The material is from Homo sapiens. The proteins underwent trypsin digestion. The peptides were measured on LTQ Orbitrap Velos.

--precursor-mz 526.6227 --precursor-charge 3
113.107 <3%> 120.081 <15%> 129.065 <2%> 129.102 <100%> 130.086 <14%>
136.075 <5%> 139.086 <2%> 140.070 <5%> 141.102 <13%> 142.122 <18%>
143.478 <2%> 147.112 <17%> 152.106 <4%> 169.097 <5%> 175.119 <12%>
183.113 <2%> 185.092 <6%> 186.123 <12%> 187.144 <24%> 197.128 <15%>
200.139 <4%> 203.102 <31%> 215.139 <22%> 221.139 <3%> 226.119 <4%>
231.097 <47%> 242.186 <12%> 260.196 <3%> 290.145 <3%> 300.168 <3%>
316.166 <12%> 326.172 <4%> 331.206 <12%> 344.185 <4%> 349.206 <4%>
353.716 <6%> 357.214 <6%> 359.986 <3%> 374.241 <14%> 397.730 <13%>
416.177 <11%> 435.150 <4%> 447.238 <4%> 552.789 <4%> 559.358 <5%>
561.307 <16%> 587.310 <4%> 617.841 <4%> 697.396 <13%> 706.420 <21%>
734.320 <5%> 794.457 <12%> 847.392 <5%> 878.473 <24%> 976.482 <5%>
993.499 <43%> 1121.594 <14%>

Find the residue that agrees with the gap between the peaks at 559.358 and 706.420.
The difference is 147.062, which corresponds to phenylalanine (F), residue mass 147.068.

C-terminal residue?
Lysine (K)

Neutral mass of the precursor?
1576.846 Da, obtained as 3 × (m/z − 1.00728).

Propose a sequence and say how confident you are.
1. ITEIKDGDFK[+57.0215]NLK (confidence 90%)

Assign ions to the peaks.
y1-H2O at 129.102, int TE at 231.097, y8 at 993.499, int TE-CO at 203.102, a2 at 187.144, y7 at 878.473, b2 at 215.139, y5 at 706.420, y1 at 147.112, y9++ at 561.307, imm. F at 120.081, b2-H2O at 197.128, y9 at 1121.594, y3 at 374.241, y1-NH3 at 130.086, y2-H2O at 242.186, int KDGD at 416.177, y5++ at 353.716, y3-NH3 at 357.214, y4 at 559.358, y8-NH3 at 976.482, int FK[+57.0215]N at 447.238, y10++ at 617.841, y9-NH3++ at 552.789, b3-H2O at 326.172, b3 at 344.185, int DGDF at 435.150, int K[+57.0215]N at 300.168, y2 at 260.196